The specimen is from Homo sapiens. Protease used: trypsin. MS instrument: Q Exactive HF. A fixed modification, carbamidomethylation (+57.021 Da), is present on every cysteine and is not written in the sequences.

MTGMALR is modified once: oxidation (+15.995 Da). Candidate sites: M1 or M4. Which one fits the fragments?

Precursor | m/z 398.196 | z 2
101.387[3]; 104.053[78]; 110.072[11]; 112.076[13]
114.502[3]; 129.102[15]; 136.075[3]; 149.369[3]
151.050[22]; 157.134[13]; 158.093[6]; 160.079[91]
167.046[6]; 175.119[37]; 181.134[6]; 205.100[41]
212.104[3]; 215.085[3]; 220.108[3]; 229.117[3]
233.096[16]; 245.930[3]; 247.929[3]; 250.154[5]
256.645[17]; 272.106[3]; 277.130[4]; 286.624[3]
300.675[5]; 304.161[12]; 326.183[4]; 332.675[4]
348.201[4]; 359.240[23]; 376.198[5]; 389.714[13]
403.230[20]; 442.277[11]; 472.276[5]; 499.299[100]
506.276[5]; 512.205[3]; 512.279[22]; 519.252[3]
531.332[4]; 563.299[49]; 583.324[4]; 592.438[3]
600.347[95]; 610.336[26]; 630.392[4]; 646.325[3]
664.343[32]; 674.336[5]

Placement on M4 fits b2 at 233.096, y5 at 563.299 and y6 at 664.343; placement on M1 does not. M4 bears the modification, and the peptide is MTGM(+15.99)ALR.

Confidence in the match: confident, 99%
Assigned peaks:
104.053  immonium M
158.093  y1-NH3
175.119  y1
205.100  a2
215.085  b2-H2O
233.096  b2
272.106  b3-H2O
300.675  y6-CH4SO 2+
332.675  y6 2+
359.240  y3
442.277  y4-CH4SO
499.299  y5-CH4SO
506.276  y4
563.299  y5
600.347  y6-CH4SO
664.343  y6